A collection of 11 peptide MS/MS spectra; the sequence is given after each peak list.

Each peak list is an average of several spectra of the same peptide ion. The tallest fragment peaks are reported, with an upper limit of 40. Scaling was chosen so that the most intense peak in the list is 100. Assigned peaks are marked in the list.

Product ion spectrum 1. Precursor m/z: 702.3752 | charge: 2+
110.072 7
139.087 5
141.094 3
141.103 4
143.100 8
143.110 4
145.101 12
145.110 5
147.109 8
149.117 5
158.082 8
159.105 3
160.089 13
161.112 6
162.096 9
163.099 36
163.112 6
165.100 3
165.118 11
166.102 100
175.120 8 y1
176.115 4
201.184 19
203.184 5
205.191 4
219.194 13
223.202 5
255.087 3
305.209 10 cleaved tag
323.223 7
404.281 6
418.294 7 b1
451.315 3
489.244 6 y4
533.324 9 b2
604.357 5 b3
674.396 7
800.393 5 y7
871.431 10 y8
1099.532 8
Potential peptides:
1) (itraq8)-LN(deam)APVDEQGR | 90%
Molecular formula: C52[13C]7H98N17[15N]O21 | Protein match: Phosphate acetyltransferase (pta, P0A9M8) | Location: 175-184 | Protein's organism: Escherichia coli

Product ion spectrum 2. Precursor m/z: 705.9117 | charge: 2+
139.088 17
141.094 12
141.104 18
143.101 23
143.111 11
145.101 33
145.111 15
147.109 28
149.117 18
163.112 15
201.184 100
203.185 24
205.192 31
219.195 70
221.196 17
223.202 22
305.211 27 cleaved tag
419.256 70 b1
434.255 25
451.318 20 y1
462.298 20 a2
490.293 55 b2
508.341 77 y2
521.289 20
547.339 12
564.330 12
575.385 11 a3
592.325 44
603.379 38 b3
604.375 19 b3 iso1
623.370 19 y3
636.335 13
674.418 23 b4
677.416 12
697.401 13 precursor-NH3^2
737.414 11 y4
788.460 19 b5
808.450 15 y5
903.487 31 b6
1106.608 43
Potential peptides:
1) (itraq8)-NALANN(deam)GK(itraq8) | 99%
Molecular formula: C46[13C]14H103N17[15N]2O19 | Protein match: Penicillin-binding protein activator LpoB (lpoB, P0AB38) | Location: 127-134 | Protein's organism: Escherichia coli

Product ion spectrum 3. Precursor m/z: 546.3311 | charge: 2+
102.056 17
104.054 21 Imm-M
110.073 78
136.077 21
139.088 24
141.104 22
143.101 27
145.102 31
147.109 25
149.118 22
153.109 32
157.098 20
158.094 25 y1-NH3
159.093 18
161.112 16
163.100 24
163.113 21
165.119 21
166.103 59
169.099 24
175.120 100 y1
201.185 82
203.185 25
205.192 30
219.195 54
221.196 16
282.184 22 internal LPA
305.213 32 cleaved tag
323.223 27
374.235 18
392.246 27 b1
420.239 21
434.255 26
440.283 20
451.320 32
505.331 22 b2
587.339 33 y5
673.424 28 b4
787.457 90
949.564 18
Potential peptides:
1) (itraq8)-SLPALMR | 99%
Molecular formula: C41[13C]7H86N13[15N]O12S | Protein match: Nucleoside triphosphate pyrophosphohydrolase (mazG, P0AEY3) | Location: 138-144 | Protein's organism: Escherichia coli

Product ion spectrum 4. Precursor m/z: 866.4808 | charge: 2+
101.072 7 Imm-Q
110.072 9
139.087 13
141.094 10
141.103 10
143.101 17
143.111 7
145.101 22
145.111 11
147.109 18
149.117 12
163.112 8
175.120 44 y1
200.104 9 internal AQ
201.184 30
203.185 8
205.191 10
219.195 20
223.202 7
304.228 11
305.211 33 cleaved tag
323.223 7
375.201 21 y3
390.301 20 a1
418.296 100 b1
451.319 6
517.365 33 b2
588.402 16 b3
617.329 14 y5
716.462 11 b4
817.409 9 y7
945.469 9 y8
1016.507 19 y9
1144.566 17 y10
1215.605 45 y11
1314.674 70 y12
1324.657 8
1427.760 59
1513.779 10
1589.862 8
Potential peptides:
1) (itraq8)-IVAQAQAEIEAER | 99%
Molecular formula: C67[13C]7H126N21[15N]O25 | Protein match: ATP synthase subunit b (atpF, P0ABA0) | Location: 101-113 | Protein's organism: Escherichia coli

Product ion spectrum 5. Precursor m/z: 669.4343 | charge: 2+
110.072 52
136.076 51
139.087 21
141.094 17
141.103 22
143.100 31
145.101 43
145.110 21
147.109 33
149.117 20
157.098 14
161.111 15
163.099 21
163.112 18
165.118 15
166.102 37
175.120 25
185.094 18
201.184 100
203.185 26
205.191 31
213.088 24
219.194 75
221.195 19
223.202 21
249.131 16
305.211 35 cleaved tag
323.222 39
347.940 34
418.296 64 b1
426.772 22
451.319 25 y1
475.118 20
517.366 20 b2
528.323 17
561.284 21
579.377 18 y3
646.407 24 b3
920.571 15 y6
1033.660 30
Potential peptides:
1) (itraq8)-LVELGAK(itraq8) | 90%
Molecular formula: C47[13C]14H108N14[15N]2O16 | Protein match: DNA ligase (ligA, P15042) | Location: 621-627 | Protein's organism: Escherichia coli

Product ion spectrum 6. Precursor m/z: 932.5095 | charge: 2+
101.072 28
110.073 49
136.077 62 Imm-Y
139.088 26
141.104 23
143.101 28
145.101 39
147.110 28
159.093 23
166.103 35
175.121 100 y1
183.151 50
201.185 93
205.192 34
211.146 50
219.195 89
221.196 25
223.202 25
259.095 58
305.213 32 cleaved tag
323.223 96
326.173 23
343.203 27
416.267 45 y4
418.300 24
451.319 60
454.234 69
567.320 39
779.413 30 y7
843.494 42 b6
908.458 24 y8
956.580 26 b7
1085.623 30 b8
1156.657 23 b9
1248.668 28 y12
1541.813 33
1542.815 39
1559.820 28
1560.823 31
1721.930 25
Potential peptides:
1) (itraq8)-Q(pyro)SLGGLIEAYEAVAR | 99%
Molecular formula: C76[13C]7H134N21[15N]O26 | Protein match: Phosphoribosylaminoimidazole-succinocarboxamide synthase (purC, P0A7D7) | Location: 216-230 | Protein's organism: Escherichia coli

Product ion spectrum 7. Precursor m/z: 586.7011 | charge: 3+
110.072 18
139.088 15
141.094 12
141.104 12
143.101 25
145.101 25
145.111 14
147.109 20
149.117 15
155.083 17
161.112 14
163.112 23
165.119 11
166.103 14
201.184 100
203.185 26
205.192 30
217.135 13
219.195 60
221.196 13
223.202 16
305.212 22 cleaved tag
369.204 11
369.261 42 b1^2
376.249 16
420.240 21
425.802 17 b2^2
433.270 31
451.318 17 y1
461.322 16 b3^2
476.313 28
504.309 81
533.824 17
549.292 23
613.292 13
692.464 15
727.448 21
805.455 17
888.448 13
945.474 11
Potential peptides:
1) (itraq8)-K(itraq8)IAAEEGK(itraq8) | 90%
Molecular formula: C57[13C]21H136N19[15N]3O22 | Protein match: Valine--tRNA ligase (valS, P07118) | Location: 93-100 | Protein's organism: Escherichia coli

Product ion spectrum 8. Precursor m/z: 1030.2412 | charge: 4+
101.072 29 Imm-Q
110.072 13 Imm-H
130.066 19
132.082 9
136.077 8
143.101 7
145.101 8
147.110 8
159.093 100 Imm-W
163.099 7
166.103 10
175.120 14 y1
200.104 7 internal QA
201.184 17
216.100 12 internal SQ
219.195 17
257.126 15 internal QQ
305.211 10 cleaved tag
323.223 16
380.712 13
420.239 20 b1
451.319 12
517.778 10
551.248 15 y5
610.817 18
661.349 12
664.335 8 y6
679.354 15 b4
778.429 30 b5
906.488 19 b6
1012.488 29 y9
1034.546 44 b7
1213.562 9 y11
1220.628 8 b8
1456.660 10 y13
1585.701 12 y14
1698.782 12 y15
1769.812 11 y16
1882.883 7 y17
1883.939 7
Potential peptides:
1) (itraq8)-N(deam)GTTVQQWVSQAGAQDC(cam)VLALENESNPHNLGGMMR | 99%
Molecular formula: C164[13C]7H273N52[15N]O59S3 | Protein match: Uncharacterized tRNA/rRNA methyltransferase YfiF (yfiF, P0AGJ5) | Location: 182-216 | Protein's organism: Escherichia coli

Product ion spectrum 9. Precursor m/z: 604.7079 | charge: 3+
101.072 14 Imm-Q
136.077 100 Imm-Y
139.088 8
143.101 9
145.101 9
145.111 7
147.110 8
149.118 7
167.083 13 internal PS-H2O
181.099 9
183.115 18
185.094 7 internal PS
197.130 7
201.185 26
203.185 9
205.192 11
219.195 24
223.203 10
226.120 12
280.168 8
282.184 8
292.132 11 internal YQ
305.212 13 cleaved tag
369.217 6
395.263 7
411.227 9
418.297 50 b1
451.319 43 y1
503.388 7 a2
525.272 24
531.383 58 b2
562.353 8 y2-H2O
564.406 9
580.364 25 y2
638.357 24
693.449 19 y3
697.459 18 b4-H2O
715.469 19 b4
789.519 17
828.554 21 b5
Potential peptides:
1) (itraq8)-LLPSLYQLEK(itraq8) | 99%
Molecular formula: C71[13C]14H142N18[15N]2O22 | Protein match: Glucose-6-phosphate 1-dehydrogenase (zwf, P0AC53) | Location: 26-35 | Protein's organism: Escherichia coli

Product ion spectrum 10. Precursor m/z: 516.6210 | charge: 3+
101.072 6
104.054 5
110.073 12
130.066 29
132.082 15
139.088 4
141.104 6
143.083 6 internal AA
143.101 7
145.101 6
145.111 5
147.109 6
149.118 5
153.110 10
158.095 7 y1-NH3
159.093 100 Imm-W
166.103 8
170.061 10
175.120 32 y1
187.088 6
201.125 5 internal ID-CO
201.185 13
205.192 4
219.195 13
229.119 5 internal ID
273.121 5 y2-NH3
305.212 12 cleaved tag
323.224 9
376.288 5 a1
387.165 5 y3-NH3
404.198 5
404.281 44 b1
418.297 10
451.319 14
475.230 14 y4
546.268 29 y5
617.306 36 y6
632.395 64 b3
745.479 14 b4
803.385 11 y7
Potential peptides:
1) (itraq8)-VIDIWAAANDR | 99%
Molecular formula: C62[13C]7H110N19[15N]O20 | Protein match: DNA-directed RNA polymerase subunit beta' (rpoC, P0A8T7) | Location: 682-692 | Protein's organism: Escherichia coli

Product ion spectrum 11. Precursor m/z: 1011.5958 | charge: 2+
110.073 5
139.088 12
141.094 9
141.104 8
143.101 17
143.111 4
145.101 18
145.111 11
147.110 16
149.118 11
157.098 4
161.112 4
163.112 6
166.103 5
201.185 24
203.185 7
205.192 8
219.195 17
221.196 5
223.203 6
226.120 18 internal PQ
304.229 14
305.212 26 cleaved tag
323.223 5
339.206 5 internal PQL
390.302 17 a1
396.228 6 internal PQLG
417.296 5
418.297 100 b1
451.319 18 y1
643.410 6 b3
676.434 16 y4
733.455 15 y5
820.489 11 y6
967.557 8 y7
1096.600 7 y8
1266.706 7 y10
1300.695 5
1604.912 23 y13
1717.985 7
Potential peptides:
1) (itraq8)-LPQLGIEFSGPGAK(itraq8) | 99%
Molecular formula: C79[13C]14H152N22[15N]2O25 | Protein match: Stringent starvation protein A (sspA, P0ACA3) | Location: 168-181 | Protein's organism: Escherichia coli

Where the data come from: The origin of the sample is Escherichia coli. Fragmentation technique: HCD.